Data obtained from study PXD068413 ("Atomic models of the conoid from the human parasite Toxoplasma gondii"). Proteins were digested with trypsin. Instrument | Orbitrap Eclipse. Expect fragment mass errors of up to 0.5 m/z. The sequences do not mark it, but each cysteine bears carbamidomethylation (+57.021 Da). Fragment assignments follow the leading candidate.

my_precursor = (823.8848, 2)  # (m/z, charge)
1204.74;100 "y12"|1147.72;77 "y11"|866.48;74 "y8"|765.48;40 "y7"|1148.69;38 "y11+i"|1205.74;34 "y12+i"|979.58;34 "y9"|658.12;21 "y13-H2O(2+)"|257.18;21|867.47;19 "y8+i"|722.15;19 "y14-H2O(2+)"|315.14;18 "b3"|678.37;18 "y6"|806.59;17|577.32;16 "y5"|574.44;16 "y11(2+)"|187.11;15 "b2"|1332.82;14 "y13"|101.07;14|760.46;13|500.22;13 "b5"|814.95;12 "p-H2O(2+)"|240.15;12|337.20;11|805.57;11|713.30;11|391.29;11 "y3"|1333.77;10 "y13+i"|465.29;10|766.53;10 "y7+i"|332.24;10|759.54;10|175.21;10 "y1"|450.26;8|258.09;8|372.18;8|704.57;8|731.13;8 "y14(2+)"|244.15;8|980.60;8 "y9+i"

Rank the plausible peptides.
GEQQGPALTSTGESER
Chance of being right: 99%

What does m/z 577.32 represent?
That peak, m/z 577.32, is y5: the last 5 residues (GESER), charge 1+.

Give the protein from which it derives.
Btz domain-containing protein (TGME49_229470, A0A125YWR7), residues 346 to 361.

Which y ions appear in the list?
y1, y3, y5, y6, y7, y8, y9, y11, y12, y13 and y14.